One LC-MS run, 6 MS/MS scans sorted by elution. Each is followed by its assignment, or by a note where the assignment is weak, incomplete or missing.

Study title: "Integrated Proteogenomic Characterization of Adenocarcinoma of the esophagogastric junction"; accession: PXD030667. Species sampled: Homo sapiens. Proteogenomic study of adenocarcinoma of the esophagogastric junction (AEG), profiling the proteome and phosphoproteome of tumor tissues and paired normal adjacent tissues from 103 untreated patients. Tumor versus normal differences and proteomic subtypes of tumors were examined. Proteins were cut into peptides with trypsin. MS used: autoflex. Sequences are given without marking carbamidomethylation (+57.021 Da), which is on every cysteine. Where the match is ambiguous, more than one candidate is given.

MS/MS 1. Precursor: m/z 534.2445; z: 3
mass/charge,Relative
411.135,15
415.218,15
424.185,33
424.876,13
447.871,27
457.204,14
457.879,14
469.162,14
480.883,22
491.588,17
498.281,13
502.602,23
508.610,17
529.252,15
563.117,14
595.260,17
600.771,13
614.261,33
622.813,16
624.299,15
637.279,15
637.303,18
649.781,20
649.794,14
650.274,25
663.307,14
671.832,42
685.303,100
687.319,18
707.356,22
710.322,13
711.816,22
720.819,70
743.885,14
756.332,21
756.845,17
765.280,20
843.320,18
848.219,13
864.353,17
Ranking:
- RTS[+79.9663]LGTEQHHAAAAA, very weak, 35%
- RT[+79.9663]SLGTEQHHAAAAA, very weak, 15%
- RTSLGT[+79.9663]EQHHAAAAA, very weak, 10%
Explained peaks (top candidate): b5 595.260, b10++ 614.261, b11++ 649.781, b12++ 685.303, b13++ 720.819, b14++ 756.332, b13-H3PO4++ 671.832, b13-H2O++ 711.816, b14-H3PO4++ 707.356

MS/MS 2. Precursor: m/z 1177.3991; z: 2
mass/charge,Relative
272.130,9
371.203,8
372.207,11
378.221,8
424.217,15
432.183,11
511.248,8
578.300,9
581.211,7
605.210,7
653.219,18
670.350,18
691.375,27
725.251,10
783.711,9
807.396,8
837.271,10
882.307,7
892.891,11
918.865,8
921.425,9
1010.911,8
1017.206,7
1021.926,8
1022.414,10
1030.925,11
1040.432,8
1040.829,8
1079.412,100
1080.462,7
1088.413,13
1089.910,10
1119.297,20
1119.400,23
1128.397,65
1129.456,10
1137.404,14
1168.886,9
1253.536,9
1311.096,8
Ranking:
- RVDS[+79.9663]DS[+79.9663]DS[+79.9663]DSEDDINSVMK, moderate, 80%
- RVDS[+79.9663]DS[+79.9663]DSDS[+79.9663]EDDINSVMK, very weak, 5%
Species: Homo sapiens
Explained peaks (top candidate): y5 578.300, y6 691.375, y8 921.425, b3 371.203, b5 653.219, b7-H3PO4 837.271, b9-H3PO4 1119.297, precursor-H3PO4++ 1128.397, precursor-NH3++ 1168.886

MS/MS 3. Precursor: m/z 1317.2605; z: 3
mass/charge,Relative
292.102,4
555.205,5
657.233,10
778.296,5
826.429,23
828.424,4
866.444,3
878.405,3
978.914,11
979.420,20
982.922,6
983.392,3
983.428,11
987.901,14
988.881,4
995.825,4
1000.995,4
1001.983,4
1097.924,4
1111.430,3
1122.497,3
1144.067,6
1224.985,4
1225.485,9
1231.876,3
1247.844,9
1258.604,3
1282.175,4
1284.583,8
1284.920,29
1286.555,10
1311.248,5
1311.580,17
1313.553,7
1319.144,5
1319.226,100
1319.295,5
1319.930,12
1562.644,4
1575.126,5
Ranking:
- KMS[+79.9663]QPGS[+79.9663]PS[+79.9663]PKTPTPSTPGDTQPNTPAPVPPAEDGIK, very weak, 15%
- KMS[+79.9663]QPGS[+79.9663]PSPKT[+79.9663]PTPSTPGDTQPNTPAPVPPAEDGIK, very weak, 5%
- KMS[+79.9663]QPGS[+79.9663]PSPKTPT[+79.9663]PSTPGDTQPNTPAPVPPAEDGIK, very weak, 5%
- KMS[+79.9663]QPGS[+79.9663]PSPKTPTPST[+79.9663]PGDTQPNTPAPVPPAEDGIK, very weak, 5%
Explained peaks (top candidate): y8 826.429, y17++ 866.444, y20++ 1000.995, b4 555.205, b29++ 1562.644, b7-H3PO4 778.296, precursor-H3PO4+++ 1284.583, precursor-H2O+++ 1311.248, precursor-NH3+++ 1311.580, precursor-H3PO4+++ M+1 1284.920

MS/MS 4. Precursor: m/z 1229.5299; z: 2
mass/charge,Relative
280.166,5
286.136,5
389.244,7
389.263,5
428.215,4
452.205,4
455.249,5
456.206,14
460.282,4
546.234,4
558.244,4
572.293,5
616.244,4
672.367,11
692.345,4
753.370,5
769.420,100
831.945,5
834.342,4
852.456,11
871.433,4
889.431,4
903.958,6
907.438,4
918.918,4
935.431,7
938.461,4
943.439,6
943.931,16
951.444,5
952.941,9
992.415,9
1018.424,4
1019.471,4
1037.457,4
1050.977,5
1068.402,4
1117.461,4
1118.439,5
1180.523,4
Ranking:
- DVATSPIS[+79.9663]PTENNTT[+79.9663]PPDALTR selected as M+1, moderate, 70%
- DVATS[+79.9663]PISPTENNTT[+79.9663]PPDALTR selected as M+1, very weak, 10%
Explained peaks (top candidate): y3 389.244, y4 460.282, y6 672.367, y7 769.420, y17++ 992.415, b3 286.136, y8-H3PO4 852.456, y17-H3PO4++ 943.439, y19-H3PO4++ 1037.457, b5-H2O 456.206, b8-H3PO4 753.370

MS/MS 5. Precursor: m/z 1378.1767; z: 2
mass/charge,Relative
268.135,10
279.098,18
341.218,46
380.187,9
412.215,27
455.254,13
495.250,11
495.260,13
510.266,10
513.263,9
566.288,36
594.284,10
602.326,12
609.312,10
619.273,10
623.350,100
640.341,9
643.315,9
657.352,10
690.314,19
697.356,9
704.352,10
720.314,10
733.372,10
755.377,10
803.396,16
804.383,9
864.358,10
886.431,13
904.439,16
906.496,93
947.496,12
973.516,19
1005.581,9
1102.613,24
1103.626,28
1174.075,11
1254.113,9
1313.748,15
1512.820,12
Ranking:
- YDIPATAATATS[+79.9663]PTPNPVPSVPANPPK selected as M+1, weak, 45%
- YDIPATAATATSPT[+79.9663]PNPVPSVPANPPK selected as M+1, very weak, 30%
- YDIPATAATAT[+79.9663]SPTPNPVPSVPANPPK selected as M+1, very weak, 10%
Species: Homo sapiens
Explained peaks (top candidate): y3 341.218, y4 455.254, y6 623.350, y9 906.496, y10 1005.581, y11 1102.613, y13++ 657.352, b2 279.098, b8 803.396, b9 904.439, b6-H2O 643.315, b9-H2O 886.431, int PATAA 412.215, int PATAAT 513.263, int PSVPAN 566.288, y11 M+1 1103.626

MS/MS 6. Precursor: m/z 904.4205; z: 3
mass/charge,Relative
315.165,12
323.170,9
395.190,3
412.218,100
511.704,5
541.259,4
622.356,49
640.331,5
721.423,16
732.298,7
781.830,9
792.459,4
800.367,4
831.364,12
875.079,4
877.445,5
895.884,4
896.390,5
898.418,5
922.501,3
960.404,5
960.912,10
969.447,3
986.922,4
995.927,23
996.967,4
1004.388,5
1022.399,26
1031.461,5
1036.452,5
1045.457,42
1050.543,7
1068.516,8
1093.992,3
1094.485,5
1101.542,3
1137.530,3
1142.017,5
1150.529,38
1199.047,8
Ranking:
- ERPES[+79.9663]PM[+15.9949]VPSEQVVEEAVPLPPQA, strong, 90%
Formula: C114H184N29O43PS
Monoisotopic mass: 2710.2561 Da
Bonds covered: 11 of 23
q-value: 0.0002
Species: Homo sapiens
Order taken from the database: E1-V8, P9-Q12, P22-A24
Explained peaks: y3 315.165, y4 412.218, y6 622.356, y7 721.423, y8 792.459, y10 1050.543, b8 1022.399, b8++ 511.704, b12++ 732.298, b13++ 781.830, b14++ 831.364, b15++ 895.884, b16++ 960.404, b17++ 995.927, b18++ 1045.457, b19++ 1093.992, b20++ 1150.529, b21++ 1199.047, y4-NH3 395.190, b8-H2O 1004.388, b17-H2O++ 986.922, b18-H2O++ 1036.452, b20-H3PO4++ 1101.542, b20-NH3++ 1142.017, precursor-H2O+++ 898.418, int PPQ 323.170, int PSEQV 541.259, int PSEQVV 640.331, b15++ M+1 896.390, b16++ M+1 960.912, b19++ M+1 1094.485